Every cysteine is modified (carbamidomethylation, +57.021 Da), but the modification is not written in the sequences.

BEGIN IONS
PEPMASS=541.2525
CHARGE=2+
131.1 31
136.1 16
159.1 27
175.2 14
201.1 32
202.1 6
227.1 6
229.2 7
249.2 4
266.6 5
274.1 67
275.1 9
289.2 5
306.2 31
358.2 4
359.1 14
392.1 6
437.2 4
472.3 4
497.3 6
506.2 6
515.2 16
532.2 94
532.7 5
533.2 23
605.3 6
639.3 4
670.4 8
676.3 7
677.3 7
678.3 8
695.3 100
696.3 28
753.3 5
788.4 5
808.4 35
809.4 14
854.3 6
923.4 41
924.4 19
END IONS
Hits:
#1 SADIYPEMR | high
PTMs: none
Elemental formula: C46H72N12O16S
Calculated mass: 1080.4910 Da
Mass error: -0.5 ppm
Bond coverage: 6 of 8
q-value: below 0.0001
Organism: Trichodesmium erythraeum
Measured neutral mass: 1080.490 Da
Order not shown by the fragments: S1-A2, P6-E7
Labelled peaks:
- 695.3: y5
- 274.1: b3
- 923.4: y7
- 808.4: y6
- 131.1: a2
- 306.2: y2
- 696.3: y5 iso1
- 159.1: b2
- 924.4: y7 iso1
- 136.1: imm(Y)
- 515.2: y4-NH3
- 175.2: y1
- 359.1: a4
- 809.4: y6 iso1
- 678.3: y5-NH3
- 677.3: y5-H2O
- 289.2: y2-NH3
- 266.6: y4(2+)

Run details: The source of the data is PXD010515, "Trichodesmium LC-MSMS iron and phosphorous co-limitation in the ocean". Derived from Trichodesmium erythraeum IMS101. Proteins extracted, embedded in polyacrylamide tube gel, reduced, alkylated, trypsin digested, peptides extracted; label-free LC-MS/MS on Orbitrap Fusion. The protease used was trypsin. Spectra were acquired on Orbitrap Fusion. Fragment masses are of low resolution, good to about 0.5 m/z.